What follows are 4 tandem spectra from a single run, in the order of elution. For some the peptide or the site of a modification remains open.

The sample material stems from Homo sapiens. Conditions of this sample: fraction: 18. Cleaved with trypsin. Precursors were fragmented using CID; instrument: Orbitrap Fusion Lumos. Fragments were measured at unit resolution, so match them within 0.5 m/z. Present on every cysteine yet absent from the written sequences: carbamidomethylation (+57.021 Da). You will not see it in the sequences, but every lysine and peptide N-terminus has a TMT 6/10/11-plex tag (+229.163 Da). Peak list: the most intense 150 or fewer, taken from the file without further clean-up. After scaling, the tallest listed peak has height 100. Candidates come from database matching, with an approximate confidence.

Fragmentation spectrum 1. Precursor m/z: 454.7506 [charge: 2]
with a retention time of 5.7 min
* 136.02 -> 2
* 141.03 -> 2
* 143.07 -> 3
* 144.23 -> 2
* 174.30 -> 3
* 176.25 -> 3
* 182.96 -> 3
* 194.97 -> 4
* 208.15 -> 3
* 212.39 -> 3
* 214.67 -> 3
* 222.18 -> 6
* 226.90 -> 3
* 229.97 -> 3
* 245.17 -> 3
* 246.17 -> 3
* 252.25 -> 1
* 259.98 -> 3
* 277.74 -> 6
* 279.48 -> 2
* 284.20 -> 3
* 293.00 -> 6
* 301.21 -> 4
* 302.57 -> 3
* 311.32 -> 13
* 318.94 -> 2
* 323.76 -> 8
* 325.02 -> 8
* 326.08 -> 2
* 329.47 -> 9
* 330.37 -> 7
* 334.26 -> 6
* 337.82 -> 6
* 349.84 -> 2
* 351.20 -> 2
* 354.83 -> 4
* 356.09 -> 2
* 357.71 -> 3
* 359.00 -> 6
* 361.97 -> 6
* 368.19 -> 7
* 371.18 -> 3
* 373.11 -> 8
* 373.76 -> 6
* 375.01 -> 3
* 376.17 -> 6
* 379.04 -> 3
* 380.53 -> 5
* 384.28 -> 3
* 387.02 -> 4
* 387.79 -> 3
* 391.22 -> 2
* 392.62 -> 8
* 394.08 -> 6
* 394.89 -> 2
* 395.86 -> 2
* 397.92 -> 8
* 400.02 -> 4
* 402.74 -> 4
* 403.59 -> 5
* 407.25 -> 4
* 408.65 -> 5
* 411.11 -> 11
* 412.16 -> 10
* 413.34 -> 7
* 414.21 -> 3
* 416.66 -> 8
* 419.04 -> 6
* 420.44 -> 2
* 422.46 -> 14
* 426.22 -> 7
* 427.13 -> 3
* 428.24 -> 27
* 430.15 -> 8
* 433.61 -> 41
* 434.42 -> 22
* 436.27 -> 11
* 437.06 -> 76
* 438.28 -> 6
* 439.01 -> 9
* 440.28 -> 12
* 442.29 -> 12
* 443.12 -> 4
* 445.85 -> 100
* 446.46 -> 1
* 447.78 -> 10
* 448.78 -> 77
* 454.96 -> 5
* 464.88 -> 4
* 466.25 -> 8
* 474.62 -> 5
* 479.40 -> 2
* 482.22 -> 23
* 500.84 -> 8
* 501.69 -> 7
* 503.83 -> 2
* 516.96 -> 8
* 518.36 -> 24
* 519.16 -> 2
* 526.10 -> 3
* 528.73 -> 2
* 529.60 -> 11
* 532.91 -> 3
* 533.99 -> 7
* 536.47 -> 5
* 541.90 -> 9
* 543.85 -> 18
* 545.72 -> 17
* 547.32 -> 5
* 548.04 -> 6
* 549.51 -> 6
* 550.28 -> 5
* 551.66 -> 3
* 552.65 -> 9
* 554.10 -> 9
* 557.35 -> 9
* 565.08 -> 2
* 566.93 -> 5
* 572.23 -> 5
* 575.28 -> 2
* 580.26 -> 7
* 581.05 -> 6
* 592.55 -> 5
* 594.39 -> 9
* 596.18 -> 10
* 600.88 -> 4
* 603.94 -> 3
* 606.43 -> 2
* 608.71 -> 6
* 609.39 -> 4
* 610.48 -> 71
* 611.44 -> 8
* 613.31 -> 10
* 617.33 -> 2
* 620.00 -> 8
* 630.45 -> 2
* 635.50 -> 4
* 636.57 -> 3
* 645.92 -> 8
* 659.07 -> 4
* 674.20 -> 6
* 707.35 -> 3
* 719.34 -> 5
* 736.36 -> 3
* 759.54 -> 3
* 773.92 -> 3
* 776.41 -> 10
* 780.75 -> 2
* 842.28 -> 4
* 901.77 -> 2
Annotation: no assignments
Sequences that fit: not identified

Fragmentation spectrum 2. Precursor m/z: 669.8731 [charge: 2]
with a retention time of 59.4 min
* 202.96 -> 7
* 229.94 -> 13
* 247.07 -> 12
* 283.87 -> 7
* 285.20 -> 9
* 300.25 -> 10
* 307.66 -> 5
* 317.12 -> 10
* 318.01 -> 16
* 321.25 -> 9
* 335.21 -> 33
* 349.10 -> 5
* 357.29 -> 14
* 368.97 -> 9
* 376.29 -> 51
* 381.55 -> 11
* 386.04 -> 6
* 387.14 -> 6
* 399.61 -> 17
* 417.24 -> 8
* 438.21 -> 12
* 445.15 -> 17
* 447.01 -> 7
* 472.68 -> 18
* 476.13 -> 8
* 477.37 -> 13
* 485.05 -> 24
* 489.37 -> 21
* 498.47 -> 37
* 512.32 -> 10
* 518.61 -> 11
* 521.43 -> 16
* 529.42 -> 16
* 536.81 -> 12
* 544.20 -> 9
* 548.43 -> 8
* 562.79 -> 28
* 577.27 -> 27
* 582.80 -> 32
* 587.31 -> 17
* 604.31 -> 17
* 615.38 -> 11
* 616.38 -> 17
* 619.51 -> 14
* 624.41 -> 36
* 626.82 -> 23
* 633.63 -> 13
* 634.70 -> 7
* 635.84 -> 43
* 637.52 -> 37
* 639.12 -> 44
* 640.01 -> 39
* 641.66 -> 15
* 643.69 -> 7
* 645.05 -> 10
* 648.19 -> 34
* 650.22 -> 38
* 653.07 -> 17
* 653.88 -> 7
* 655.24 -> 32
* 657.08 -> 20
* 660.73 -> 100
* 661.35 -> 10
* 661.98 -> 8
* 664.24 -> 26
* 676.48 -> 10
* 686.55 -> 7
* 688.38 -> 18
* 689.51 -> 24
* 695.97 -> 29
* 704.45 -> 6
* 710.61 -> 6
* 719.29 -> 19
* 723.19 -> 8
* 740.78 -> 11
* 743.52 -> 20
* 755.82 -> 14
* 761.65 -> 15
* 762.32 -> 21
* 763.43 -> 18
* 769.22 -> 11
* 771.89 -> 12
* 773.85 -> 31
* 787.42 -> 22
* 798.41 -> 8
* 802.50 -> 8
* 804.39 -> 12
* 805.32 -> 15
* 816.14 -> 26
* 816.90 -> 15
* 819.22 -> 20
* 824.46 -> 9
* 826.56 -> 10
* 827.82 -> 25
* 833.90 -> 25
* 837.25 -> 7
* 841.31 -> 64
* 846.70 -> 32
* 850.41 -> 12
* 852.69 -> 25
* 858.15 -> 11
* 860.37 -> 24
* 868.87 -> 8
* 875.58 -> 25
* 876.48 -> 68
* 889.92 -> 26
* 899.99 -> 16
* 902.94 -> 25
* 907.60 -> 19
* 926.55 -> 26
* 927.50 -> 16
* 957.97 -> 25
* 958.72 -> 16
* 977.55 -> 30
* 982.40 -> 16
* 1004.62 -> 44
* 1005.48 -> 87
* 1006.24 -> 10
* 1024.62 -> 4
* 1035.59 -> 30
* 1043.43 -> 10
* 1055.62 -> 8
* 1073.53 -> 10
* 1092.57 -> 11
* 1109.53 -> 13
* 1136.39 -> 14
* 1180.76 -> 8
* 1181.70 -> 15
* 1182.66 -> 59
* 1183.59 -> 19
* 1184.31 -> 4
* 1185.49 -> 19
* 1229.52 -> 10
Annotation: no assignments
Sequences that fit: no peptide assigned

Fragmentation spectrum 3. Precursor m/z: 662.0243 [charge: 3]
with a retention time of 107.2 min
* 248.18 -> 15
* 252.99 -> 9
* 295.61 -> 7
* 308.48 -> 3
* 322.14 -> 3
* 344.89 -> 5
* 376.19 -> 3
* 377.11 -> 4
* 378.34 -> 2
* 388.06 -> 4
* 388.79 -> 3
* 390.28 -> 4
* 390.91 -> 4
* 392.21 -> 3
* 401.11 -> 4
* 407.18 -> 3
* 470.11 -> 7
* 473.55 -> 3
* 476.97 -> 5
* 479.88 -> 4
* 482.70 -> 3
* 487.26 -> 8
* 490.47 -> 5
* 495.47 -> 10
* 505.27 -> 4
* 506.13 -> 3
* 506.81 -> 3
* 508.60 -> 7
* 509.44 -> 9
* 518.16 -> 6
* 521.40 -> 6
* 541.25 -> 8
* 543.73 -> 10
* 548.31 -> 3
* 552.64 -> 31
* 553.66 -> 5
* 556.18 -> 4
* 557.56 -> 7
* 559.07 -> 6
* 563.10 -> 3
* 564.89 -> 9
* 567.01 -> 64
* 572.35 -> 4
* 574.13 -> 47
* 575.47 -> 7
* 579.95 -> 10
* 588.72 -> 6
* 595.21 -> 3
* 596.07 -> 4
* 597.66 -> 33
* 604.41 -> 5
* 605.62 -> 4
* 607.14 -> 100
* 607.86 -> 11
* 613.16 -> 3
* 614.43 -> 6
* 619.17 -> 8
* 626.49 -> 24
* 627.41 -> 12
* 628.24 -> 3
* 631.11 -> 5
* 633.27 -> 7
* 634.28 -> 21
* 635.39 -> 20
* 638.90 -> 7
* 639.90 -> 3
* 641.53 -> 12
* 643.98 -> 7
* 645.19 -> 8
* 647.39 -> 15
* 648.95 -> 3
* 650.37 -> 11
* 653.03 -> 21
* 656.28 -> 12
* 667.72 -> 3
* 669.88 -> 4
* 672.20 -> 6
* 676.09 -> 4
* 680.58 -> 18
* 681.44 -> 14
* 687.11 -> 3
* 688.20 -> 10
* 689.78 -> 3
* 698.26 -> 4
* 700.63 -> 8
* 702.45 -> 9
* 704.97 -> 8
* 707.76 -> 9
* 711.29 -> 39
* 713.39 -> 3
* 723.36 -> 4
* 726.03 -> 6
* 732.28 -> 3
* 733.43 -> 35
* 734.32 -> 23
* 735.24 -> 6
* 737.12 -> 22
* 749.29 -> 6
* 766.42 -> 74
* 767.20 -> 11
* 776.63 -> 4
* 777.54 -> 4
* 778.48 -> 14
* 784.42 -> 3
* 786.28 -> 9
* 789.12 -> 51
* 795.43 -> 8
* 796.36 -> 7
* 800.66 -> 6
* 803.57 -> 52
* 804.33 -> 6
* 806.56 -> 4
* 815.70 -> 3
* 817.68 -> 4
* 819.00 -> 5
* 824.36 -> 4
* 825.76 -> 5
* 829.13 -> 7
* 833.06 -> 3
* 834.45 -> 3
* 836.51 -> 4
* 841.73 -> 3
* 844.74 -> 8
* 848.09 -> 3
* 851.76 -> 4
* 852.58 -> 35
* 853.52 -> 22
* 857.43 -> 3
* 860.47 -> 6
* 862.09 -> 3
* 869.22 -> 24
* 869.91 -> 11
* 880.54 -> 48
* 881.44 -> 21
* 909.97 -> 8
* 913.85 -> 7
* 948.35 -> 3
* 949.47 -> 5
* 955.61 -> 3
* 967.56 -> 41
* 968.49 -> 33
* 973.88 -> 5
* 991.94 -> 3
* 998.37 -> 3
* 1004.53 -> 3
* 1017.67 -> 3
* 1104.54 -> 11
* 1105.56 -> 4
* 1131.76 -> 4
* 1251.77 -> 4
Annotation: no assignments
Sequences that fit: no peptide assigned

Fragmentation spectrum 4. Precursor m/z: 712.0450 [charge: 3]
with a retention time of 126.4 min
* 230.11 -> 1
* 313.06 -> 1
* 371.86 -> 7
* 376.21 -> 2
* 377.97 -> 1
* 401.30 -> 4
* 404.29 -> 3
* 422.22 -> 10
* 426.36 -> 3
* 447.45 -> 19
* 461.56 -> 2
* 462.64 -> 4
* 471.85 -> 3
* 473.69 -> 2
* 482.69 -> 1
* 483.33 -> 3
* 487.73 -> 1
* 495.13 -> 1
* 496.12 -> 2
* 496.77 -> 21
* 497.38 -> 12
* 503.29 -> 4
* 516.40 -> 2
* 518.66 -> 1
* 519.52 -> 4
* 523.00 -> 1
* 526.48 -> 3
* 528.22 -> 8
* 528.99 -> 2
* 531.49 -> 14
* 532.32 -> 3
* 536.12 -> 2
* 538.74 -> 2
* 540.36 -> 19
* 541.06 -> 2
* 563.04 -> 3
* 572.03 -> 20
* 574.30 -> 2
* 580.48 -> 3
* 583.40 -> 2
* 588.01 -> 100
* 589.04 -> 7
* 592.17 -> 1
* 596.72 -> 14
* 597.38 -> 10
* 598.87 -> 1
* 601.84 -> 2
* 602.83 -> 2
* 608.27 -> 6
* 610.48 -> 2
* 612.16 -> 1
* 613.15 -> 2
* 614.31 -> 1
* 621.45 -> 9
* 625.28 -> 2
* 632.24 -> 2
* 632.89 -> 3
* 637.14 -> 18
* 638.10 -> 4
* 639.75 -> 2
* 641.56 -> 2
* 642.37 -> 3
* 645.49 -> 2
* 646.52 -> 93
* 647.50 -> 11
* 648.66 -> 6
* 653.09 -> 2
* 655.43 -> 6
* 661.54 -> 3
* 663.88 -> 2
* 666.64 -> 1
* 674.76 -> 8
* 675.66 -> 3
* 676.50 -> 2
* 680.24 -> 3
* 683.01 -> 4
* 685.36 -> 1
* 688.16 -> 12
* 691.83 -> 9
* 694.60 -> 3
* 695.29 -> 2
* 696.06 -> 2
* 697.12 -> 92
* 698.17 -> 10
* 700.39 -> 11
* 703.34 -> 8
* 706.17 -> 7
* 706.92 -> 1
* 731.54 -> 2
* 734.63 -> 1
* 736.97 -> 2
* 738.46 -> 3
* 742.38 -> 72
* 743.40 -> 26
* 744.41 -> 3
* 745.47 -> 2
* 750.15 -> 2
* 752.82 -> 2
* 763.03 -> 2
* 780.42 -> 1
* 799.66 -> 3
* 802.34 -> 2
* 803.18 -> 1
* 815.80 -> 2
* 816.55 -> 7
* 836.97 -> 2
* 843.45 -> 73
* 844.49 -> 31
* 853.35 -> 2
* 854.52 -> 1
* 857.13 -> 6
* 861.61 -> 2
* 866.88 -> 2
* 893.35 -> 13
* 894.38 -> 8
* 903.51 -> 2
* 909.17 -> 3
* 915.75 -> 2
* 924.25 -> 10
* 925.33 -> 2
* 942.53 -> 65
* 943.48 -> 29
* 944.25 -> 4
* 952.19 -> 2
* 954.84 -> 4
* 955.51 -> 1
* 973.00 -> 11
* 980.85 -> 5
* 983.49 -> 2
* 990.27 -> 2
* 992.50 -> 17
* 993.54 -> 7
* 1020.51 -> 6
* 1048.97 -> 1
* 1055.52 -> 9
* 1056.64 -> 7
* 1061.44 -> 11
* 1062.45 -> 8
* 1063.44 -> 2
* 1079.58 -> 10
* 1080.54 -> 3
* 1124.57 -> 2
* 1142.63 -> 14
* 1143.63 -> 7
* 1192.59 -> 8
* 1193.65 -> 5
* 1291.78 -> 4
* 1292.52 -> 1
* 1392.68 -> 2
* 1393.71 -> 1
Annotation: no assignments
Sequences that fit: unknown